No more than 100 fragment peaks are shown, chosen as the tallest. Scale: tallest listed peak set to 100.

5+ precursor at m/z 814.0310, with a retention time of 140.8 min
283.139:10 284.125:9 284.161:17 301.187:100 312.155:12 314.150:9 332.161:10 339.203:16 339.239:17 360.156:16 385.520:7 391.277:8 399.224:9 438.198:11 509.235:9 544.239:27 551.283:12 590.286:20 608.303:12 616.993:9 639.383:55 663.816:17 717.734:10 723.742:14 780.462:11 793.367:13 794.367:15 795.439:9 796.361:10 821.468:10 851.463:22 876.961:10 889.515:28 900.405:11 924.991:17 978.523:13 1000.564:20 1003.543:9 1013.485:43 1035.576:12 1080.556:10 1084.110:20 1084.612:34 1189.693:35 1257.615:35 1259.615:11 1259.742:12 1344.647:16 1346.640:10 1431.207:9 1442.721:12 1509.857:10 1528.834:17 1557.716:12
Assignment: MLPAMDRPMTLPSFPDVPAGGPEVGVTLPLKPDPQIPGK
How sure: about even, 60%
Measured neutral mass: 4065.119 Da
Ion assignments:
301.187: y3+
639.383: y6+
851.463: y8+
1189.693: y11+
780.462: y15++
1035.576: y21++
1084.110: y22++
1257.615: b11+
284.161: y3-NH3+
283.139: int(PAGG)
284.125: int(GPE)
312.155: int(PDV)
314.150: int(PSF-H2O)
332.161: int(PSF)
339.203: int(PQI)
339.239: int(PLK)
360.156: int(FPD)
399.224: int(TLPS)
438.198: int(PDPQ)
509.235: int(PAGGPE)
544.239: int(PSFPD)
551.283: int(PDPQI)
1084.612: y22++ isotope

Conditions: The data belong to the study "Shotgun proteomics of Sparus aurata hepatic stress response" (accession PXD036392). The sample under study is from Sparus aurata. Sample conditions: material: liver; trial: net handling; time: 45 days. The peptides come from proteins digested with trypsin. The instrument used was Q Exactive.